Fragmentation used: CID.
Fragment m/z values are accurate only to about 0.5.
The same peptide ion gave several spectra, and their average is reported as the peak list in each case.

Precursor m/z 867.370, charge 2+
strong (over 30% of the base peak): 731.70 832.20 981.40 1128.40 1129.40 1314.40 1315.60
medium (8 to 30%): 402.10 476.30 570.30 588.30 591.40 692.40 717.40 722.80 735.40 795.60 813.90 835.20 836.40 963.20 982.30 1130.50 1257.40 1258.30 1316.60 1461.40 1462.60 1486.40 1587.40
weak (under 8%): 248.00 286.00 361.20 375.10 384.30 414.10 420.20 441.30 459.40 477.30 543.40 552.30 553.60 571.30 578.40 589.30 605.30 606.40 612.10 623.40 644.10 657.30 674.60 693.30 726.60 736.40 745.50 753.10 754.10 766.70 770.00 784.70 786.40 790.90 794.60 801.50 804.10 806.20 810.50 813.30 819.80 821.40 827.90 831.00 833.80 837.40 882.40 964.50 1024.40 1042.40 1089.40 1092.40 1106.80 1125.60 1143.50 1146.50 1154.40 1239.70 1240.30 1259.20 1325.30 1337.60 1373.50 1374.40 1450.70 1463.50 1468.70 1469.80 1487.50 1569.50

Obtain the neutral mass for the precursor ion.
The value is 1732.725 Da, the product of (m/z − 1.00728) and 2.

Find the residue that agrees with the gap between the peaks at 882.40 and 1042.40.
The residue matching the gap of 160.00 is cysteine (C) with carbamidomethylation, residue mass 160.03.

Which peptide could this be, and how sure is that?
GSGAFGEFEC[Carbamidomethyl]TDDITK (99%)

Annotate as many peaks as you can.
y2 = 248.00, y3 = 361.20, b5-H2O = 402.10, b5 = 420.20, y4 = 476.30, b7-H2O = 588.30, b7-H2O 13C = 589.30, y5 = 591.40, y6 = 692.40, y6 13C = 693.30, y12^2+ = 731.70, b8-H2O = 735.40, b8-H2O 13C = 736.40, b8 = 753.10, y14^2+ = 795.60, y7-NH3 = 835.20, b9 = 882.40, y8-H2O = 963.20, y8 = 981.40, y8 13C = 982.30, b10-H2O = 1024.40, b10 = 1042.40, y9 = 1128.40, y9 13C = 1129.40, b11 = 1143.50, y10 = 1257.40, y11 = 1314.40, y11 13C = 1315.60, b13 = 1373.50, y12 = 1461.40, y12 13C = 1462.60, b14 = 1486.40, b14 13C = 1487.50, b15-H2O = 1569.50, b15 = 1587.40

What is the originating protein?
Catalase (cta1, P55306), residues 63 to 78.

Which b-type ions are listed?
b5, b8, b9, b10, b11, b13, b14 and b15.